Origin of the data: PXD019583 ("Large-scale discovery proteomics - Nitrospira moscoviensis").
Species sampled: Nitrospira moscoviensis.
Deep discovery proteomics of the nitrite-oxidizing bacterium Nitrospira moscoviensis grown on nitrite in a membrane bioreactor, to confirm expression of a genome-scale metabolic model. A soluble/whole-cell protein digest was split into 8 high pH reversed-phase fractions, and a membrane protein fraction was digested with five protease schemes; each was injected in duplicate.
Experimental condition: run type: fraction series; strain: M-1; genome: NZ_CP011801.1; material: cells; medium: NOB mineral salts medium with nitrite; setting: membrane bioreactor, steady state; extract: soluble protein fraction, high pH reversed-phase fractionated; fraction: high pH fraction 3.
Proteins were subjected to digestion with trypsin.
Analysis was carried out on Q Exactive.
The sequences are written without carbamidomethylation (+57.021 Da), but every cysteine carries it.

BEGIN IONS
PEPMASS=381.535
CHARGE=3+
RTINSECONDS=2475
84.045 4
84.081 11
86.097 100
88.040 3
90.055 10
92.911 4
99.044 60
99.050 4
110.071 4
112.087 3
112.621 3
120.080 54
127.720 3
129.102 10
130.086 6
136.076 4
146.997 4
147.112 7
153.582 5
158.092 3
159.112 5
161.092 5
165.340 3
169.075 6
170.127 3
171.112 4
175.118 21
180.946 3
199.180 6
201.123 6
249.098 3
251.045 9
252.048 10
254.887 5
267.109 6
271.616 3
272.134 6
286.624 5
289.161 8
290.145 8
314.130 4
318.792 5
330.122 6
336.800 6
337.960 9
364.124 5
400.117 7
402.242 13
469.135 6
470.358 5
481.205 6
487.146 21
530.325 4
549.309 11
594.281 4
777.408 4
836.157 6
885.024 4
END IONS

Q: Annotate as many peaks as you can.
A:
immonium L/I: 86.10
immonium F: 120.08
y1: 175.12
y3: 402.24
y4: 549.31
y2: 289.16
b4: 481.21
y2-NH3: 272.13
b2: 267.11
b3-H2O: 364.12
b5: 594.28
immonium E-H2O: 84.05
immonium H: 110.07
immonium R-NH3: 112.09
y1-NH3: 158.09
immonium D: 88.04
b2-H2O: 249.10

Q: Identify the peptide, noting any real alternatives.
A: EHDVLFLNR, probability 0.99

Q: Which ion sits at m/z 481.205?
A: That's b4 at m/z 481.205, in other words the first 4 residues (EHDV), charge 1+.

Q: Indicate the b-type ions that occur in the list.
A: b2, b4 and b5.

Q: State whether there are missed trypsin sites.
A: None present.

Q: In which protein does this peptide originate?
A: DUF262 domain-containing protein (NITMOv2_3340, A0A0K2GFJ8), residues 566 to 574.